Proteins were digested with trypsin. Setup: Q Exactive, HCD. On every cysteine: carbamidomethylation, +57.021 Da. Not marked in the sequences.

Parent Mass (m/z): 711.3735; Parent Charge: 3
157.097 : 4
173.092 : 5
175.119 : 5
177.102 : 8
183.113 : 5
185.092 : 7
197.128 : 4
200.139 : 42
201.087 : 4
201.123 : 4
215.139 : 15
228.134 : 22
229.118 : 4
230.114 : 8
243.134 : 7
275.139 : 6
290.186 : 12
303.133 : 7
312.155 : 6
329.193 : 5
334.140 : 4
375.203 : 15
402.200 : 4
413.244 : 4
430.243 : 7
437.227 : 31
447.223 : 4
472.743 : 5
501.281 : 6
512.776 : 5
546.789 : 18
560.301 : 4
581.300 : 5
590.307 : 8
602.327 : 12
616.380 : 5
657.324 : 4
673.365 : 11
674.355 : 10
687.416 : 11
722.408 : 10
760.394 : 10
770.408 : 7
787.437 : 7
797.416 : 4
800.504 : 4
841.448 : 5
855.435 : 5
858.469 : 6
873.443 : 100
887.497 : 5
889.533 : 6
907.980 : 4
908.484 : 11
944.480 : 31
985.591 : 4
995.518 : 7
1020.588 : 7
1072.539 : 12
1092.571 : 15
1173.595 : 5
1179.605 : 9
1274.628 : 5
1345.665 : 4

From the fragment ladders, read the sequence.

In neutral form, the 3+ precursor at m/z 711.3735 has a mass of 2131.099 Da.

Beginning at water plus a proton (19.018), read the y ions from the C-terminus:
y1 175.119: +156.101 = R
y3 329.193: +154.074 = a gap that could be G + P
y4 430.243: +101.050 = T
y5 501.281: +71.038 = A
y6 602.327: +101.046 = T
y7 673.365: +71.038 = A
y8 760.394: +87.029 = S
y9 873.443: +113.049 = P(+15.99)
y10 944.480: +71.037 = A
y11 1072.539: +128.059 = Q
y12 1173.595: +101.056 = T
y13 1274.628: +101.033 = T
y14 1345.665: +71.037 = A
From the final y ion to the full peptide (MH+): 786.44 = an open gap

From a start of one proton (1.007), the b ions read from the N-terminal end:
b2 228.134: +227.127 = a gap that could be A + R, or L/I + N, or Q + V
b3 375.203: +147.069 = F
b ion 674.355: +299.152 = a gap that could be L/I + W
b ion 787.437: +113.082 = L/I
b ion 858.469: +71.032 = A

From these steps alone: [227.127]F[299.152]LATTQAP[+15.9949]SATAT[154.074]R. Each L may be isoleucine.

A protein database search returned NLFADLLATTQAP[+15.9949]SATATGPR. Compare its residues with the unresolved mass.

227.127: NL, 227.127 by calculation
299.152: ADL, 299.148 by calculation
154.074: GP, 154.074 by calculation
The peptide's calculated mass is 2131.091 Da.

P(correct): 90%
Interpreted peaks: 157.097 [int AP[+15.9949]-CO] | 173.092 [int AT] | 175.119 [y(1)] | 185.092 [int AP[+15.9949]] | 200.139 [a(2)] | 201.087 [int P[+15.9949]S] | 201.123 [int DL-CO] | 228.134 [b(2)] | 229.118 [int DL] | 230.114 [int TQ] | 329.193 [y(3)] | 334.140 [int FAD] | 375.203 [b(3)] | 402.200 [int ATTQ] | 430.243 [y(4)] | 437.227 [y(9)++] | 447.223 [int LFAD] | 472.743 [y(10)++] | 501.281 [y(5)] | 602.327 [y(6)] | 657.324 [b(6)-NH3] | 673.365 [y(7)] | 674.355 [b(6)] | 760.394 [y(8)] | 770.408 [b(7)-NH3] | 787.437 [b(7)] | 841.448 [b(8)-NH3] | 855.435 [y(9)-H2O] | 858.469 [b(8)] | 873.443 [y(9)] | 944.480 [y(10)] | 1072.539 [y(11)] | 1173.595 [y(12)] | 1274.628 [y(13)] | 1345.665 [y(14)]